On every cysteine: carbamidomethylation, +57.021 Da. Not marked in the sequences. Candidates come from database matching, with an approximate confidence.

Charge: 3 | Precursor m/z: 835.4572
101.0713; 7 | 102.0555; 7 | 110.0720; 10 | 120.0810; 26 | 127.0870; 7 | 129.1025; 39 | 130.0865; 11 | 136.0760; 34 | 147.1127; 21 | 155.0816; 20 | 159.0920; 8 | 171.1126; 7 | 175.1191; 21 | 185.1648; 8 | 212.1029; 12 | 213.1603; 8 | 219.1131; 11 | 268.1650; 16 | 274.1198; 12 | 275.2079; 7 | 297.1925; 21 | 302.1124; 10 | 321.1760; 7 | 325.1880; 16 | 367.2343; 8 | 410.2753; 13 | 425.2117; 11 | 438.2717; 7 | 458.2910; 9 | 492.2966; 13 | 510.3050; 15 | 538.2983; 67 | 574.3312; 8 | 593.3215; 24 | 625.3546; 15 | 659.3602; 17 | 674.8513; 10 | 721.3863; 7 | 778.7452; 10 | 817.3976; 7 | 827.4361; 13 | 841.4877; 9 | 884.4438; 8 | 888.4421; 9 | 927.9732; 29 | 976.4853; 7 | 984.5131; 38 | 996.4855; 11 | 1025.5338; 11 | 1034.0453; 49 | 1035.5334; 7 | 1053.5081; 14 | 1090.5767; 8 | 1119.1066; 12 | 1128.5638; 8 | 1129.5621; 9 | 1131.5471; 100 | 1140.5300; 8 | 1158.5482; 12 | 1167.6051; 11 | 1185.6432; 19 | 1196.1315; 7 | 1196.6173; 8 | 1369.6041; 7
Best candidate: IGPGIVLSNPDRPCHQIDLFKK (confidence 99%)
Modifications: only the fixed ones
Species: Homo sapiens
Measured neutral mass: 2503.350 Da
Residues whose order the peaks leave open: L7-S8, P10-D11, R12-I17, D18-F20
Peak assignments:
imm(Q) 101.0713
imm(H) 110.0720
imm(F) 120.0810
y1-18 129.1025
y1-17 130.0865
y1 147.1127
b2 171.1126
internal GPG 212.1029
b3 268.1650
y2 275.2079
a4 297.1925
b4 325.1880
internal PGIV 367.2343
a5 410.2753
b5 438.2717
y11^2 721.3863
y20^3 778.7452
y13^2 827.4361
y14^2 884.4438
b17^2 927.9732
b18-18^2 976.4853
y16^2 984.5131
y17-17^2 1025.5338
y17^2 1034.0453
y18^2 1090.5767
y19^2 1119.1066
y20^2 1167.6051
y21^2 1196.1315

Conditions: Derived from Homo sapiens. Sample conditions: material: liver tissue; method: LC-MS/MS, Q Exactive HF. Fragmented using HCD.